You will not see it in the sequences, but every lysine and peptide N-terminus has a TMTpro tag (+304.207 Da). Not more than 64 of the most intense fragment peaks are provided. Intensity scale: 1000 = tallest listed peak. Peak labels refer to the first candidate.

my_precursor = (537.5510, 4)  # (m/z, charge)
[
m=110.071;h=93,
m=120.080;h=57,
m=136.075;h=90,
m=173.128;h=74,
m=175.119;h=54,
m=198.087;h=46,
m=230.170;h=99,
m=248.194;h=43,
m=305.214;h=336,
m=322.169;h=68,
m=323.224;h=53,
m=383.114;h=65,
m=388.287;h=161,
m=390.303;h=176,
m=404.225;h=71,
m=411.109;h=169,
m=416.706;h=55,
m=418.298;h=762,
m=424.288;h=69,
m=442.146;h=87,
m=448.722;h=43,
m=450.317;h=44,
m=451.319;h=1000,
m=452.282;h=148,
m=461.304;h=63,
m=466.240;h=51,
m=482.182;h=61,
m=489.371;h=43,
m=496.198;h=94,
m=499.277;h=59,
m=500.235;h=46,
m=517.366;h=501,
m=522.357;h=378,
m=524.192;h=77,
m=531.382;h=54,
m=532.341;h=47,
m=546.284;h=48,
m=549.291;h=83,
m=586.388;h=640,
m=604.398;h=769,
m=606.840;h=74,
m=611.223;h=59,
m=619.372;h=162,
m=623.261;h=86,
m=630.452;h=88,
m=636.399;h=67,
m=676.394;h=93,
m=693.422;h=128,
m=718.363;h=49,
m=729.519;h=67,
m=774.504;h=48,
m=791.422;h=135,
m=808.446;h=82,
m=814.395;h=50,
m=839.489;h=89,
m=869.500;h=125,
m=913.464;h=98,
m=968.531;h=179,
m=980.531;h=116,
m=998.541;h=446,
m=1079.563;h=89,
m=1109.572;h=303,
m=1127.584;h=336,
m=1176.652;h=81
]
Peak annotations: no assignments
Putative IDs: no peptide assigned

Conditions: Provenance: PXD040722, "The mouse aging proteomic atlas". The sample was prepared from Mus musculus. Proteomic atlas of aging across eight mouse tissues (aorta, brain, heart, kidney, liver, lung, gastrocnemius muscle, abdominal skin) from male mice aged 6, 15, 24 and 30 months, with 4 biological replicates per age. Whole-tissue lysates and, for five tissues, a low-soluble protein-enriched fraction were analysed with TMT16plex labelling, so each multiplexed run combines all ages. Cleavage enzyme: trypsin. Data were collected on Orbitrap Fusion Lumos.